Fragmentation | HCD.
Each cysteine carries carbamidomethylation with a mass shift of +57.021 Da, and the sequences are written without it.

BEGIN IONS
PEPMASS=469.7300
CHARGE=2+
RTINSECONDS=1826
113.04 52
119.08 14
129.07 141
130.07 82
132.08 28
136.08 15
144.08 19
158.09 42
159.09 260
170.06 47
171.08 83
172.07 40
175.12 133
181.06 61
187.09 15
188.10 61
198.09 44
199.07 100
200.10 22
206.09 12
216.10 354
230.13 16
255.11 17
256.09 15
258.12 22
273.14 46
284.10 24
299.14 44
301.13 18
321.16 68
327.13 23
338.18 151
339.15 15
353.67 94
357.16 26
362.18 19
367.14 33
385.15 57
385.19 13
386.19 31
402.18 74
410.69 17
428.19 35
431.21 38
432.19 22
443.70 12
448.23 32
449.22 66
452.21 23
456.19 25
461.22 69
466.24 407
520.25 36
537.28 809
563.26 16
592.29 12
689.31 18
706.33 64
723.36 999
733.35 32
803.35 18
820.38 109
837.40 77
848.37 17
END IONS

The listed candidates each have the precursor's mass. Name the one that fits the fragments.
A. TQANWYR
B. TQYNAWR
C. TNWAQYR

Best fit: C

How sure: 0.99
Interpreted peaks: {"y5": 723.36, "y4": 537.28, "y3": 466.24, "b2": 216.10, "immonium W": 159.09, "y2": 338.18, "y1": 175.12, "y6-NH3": 820.38, "b2-NH3": 199.07, "y5-NH3++": 353.67, "y6": 837.40, "b3": 402.18, "precursor-NH3++": 461.22, "y2-NH3": 321.16, "y3-NH3": 449.22, "y5-NH3": 706.33, "a2": 188.10, "b3-NH3": 385.15, "int NW-CO": 273.14, "b2-H2O": 198.09, "y1-NH3": 158.09, "y4-NH3": 520.25, "y3-H2O": 448.23, "b4-NH3": 456.19, "int AQ": 200.10, "int WA": 258.12, "y5++": 362.18, "int NW": 301.13, "y6-NH3++": 410.69, "int WA-CO": 230.13, "immonium Y": 136.08}